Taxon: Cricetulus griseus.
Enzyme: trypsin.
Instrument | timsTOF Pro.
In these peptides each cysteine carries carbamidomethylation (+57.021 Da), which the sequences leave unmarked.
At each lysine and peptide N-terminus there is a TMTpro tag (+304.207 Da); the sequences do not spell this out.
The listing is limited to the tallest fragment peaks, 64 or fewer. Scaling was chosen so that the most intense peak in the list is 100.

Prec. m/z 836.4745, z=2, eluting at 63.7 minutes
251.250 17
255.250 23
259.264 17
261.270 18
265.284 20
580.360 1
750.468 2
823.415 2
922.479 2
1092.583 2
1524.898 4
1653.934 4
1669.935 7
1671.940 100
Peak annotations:
580.360  y2
750.468  y4
823.415  b5
922.479  b6
1092.583  b8
1524.898  b9
1671.940  parent
Peptide: SSEQSVAVKE
Chance of being right: 0.90
Modified residues: only the fixed ones
Monoisotopic mass: 1670.9336 Da
Precursor mass error: +0.5 ppm
Matched intensity: 52%
Backbone bonds with an ion: 4 of 9
Peptide ends: one end was not made by the enzyme